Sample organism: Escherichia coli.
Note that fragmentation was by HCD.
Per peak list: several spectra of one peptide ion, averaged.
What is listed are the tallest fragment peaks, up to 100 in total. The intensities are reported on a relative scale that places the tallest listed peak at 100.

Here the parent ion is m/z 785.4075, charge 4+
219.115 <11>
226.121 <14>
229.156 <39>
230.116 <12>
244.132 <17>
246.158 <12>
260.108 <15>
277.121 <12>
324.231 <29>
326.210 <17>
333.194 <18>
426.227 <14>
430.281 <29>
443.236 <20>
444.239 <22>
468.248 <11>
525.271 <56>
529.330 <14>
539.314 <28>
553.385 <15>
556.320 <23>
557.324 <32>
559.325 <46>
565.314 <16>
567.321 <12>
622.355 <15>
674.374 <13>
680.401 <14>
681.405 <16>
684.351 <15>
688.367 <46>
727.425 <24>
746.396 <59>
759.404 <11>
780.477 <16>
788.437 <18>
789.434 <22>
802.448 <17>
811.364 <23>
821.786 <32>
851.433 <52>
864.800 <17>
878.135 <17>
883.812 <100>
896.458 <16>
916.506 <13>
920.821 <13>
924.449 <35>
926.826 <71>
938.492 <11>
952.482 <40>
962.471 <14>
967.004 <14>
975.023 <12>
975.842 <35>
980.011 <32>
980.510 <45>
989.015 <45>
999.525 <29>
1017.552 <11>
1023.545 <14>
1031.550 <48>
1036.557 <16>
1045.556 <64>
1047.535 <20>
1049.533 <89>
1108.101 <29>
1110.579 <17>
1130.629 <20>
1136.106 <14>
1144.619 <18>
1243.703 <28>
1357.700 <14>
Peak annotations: y2 +AR (246.158) | y4 +AI (430.281) | y5 +E (559.325) | y6 +E (688.367) | y7 +Y (851.433) | y8 +T (952.482) | y9 +P (1049.533) | y9²⁺ (525.271) | y14²⁺ (802.448) | y20³⁺ (746.396) | y22³⁺ +LI (821.786) | y23³⁺ +E (864.800) | y24³⁺ +G (883.812) | y25³⁺ +E (926.826) | y26³⁺ +F (975.842) | b10 (999.525) | b18²⁺ (938.492) | b19²⁺ +T (989.015) | b20²⁺ +L (1045.556) | y20-NH3²⁺ (1110.579) | b19-H2O²⁺ (980.011) | b19-NH3²⁺ (980.510) | b20-H2O²⁺ (1036.557) | internal AF (219.115) | internal FE (277.121) | internal LIP (324.231)
Assignment: AAAFEGELIPASQIDRLATLPTYEEAIAR plus a sodium ion in place of a proton (+21.982 Da), site not determined
Assignment confidence: very high
Taxon: Escherichia coli